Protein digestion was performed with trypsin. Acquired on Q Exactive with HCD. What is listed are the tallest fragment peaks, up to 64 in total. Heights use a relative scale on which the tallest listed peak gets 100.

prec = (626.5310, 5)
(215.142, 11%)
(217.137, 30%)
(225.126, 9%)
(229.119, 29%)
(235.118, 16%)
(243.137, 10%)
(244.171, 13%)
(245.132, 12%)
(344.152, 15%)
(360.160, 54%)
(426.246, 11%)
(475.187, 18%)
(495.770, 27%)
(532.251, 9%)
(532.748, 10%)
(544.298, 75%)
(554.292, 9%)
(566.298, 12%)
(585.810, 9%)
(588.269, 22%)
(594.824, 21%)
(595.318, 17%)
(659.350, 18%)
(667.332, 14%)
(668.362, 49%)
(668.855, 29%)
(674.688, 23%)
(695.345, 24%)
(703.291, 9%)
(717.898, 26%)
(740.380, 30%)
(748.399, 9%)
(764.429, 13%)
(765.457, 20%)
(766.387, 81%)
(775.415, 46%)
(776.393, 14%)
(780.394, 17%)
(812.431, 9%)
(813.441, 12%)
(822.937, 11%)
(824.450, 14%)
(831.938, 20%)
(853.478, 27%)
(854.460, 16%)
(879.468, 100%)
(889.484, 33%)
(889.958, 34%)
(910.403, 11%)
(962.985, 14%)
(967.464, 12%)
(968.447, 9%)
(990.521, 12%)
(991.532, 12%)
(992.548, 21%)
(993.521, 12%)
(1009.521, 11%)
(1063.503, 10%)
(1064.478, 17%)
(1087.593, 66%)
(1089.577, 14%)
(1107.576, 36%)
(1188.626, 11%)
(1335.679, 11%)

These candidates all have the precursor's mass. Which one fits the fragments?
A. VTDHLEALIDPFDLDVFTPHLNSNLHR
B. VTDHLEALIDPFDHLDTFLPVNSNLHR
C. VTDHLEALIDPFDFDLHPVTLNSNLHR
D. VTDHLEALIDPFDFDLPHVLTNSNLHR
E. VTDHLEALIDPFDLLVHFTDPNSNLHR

Answer: A (VTDHLEALIDPFDLDVFTPHLNSNLHR). For the b and y ions, the match counts are 21 for A, 11 for B, 12 for C, 11 for D and 11 for E.

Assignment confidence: 99%
Marked peaks: b8 879.47, b7 766.39, y9^2+ 544.30, y9 1087.59, int(DPF) 360.16, y11^2+ 668.36, y13^2+ 775.42, b10 1107.58, y6 740.38, int(PF-CO) 217.14, int(ID) 229.12, y8^2+ 495.77, y7 853.48, y12^2+ 717.90, b6 695.35, y17^3+ 674.69, int(PFDLD) 588.27, b9 992.55, y10^2+ 594.82, y14^2+ 831.94, y11-H2O^2+ 659.35, int(DPFD) 475.19, b10-H2O 1089.58, y16^2+ 962.99, b12-H2O^2+ 667.33, y8 M+1 991.53, y8 990.52, int(PF) 245.13, b5 566.30, int(LE-CO) 215.14, y10 1188.63, y11 1335.68, y14-H2O^2+ 822.94, int(LE) 243.14, int(LE-H2O) 225.13, y10-H2O^2+ 585.81, b10^2+ 554.29